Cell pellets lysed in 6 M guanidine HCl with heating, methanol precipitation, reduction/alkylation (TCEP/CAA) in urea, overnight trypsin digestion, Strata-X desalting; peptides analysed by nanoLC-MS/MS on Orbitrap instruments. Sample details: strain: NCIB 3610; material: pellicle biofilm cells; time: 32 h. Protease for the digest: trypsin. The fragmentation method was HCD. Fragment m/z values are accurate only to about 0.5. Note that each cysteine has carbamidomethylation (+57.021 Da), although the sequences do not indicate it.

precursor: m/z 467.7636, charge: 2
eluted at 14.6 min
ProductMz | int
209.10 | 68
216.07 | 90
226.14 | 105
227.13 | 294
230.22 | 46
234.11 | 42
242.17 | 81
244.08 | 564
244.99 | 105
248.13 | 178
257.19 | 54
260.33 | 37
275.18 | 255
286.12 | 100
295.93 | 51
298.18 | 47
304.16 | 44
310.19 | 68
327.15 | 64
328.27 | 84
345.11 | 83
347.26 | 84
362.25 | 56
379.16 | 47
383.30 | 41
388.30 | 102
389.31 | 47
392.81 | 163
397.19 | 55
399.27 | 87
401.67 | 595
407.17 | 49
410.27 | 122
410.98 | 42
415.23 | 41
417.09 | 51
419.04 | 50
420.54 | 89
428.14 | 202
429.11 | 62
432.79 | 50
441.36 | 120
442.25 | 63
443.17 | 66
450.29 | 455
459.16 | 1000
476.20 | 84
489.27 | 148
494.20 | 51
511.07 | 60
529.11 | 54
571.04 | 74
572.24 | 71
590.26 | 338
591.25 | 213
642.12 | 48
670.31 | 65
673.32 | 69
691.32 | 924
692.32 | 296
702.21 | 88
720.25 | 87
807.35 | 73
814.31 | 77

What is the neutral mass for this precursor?
A neutral mass of 933.513 Da follows from (m/z − 1.00728) × 2.

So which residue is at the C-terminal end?
K, that is, lysine.

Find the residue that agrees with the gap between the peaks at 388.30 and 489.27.
The interval measures 100.97 and matches threonine (T), residue mass 101.05.

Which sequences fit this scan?
DQTTTIKK (prob. 99%)

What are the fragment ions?
216.07,a2
227.13,b2-NH3
244.08,b2
257.19,y2-H2O
275.18,y2
327.15,b3-H2O
345.11,b3
388.30,y3
410.27,y7²⁺
428.14,b4-H2O
489.27,y4
529.11,b5-H2O
590.26,y5
673.32,y6-H2O
691.32,y6
692.32,y6 M+1

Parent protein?
Large ribosomal subunit assembly factor BipA (bipA, O07631), residues 554 to 561.

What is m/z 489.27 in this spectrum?
m/z 489.27 is due to y4, that is, the last 4 residues (TIKK), charge 1+.

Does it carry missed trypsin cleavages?
1: after K7.

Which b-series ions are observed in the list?
b2 and b3.